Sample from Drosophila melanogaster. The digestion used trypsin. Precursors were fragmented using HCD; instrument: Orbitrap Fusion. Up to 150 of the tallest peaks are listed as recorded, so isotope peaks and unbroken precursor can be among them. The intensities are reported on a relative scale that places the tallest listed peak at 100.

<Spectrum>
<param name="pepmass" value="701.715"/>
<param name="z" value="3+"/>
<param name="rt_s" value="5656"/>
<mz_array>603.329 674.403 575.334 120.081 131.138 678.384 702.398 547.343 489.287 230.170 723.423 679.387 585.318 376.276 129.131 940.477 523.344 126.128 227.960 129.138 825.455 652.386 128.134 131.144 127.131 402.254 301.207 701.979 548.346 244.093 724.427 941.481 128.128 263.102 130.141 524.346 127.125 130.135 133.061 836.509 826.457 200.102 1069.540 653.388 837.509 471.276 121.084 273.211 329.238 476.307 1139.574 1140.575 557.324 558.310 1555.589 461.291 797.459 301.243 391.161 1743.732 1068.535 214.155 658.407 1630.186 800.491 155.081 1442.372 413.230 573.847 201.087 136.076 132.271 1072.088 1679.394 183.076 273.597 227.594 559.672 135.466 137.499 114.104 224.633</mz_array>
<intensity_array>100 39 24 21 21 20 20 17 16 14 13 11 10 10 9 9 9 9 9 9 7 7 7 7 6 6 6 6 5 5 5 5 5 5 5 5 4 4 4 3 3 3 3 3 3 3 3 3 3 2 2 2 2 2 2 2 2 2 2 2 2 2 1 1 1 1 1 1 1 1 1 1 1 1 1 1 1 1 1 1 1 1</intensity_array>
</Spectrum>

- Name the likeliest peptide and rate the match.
  (+229.16)-VFAMFDQAQIAEFK(+229.16) [0.99]

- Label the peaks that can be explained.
  120.081 imm F, 121.084 imm F iso1, 126.128 tag reporter, 127.125 tag reporter, 127.131 tag reporter, 128.128 tag reporter, 128.134 tag reporter, 129.131 tag reporter, 129.138 tag reporter, 130.135 tag reporter, 130.141 tag reporter, 131.138 tag reporter, 131.144 tag reporter, 230.170 whole tag, 301.243 a_1, 329.238 b_1, 376.276 y_1, 391.161 internal FDQ, 476.307 b_2, 523.344 y_2, 524.346 y_2 iso1, 547.343 b_3, 548.346 b_3 iso1, 652.386 y_3, 653.388 y_3 iso1, 678.384 b_4, 679.387 b_4 iso1, 723.423 y_4, 724.427 y_4 iso1, 797.459 a_5, 825.455 b_5, 826.457 b_5 iso1, 836.509 y_5, 837.509 y_5 iso1, 940.477 b_6, 941.481 b_6 iso1, 1068.535 b_7, 1139.574 b_8, 1140.575 b_8 iso1